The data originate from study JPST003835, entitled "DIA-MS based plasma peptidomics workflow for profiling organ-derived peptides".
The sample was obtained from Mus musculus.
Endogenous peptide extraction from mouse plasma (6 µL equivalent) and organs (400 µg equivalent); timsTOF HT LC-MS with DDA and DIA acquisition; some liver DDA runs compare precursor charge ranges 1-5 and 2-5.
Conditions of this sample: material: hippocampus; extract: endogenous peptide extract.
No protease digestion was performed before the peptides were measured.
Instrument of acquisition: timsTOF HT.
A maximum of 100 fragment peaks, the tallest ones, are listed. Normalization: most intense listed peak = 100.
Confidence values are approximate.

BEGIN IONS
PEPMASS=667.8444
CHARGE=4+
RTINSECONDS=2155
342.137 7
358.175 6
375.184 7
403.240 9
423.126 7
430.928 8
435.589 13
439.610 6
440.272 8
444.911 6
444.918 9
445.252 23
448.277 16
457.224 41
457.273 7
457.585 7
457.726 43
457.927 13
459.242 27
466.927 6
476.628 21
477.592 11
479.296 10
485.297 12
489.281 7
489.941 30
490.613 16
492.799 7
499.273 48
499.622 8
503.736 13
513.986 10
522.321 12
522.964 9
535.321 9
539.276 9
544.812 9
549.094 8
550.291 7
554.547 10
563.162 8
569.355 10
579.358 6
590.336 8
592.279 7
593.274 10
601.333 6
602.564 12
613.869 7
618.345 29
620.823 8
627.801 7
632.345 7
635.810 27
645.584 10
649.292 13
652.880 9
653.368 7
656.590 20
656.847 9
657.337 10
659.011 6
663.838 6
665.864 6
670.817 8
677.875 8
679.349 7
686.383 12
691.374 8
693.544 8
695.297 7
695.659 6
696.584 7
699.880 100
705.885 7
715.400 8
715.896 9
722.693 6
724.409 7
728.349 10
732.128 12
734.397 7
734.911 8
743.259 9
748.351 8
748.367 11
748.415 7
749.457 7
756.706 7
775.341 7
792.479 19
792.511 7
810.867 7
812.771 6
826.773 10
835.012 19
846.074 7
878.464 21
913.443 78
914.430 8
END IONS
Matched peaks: 358.18 (internal YPP); 457.22 (y8^2); 457.73 (y8^2 M+1); 466.93 (b12^3); 499.27 (b13^3); 544.81 (b10^2); 618.35 (b11^2); 635.81 (y11^2); 649.29 (internal PDEIHG); 691.37 (b12-NH3^2); 699.88 (b12^2); 878.46 (b15^2); 913.44 (y8)
Best match: TGKSPRKSVFFYPPYPDEIHGVF (90%)
PTMs: none
Molecular formula: C128H182N30O33
Intensity explained: 34%
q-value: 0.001
Species: Mus musculus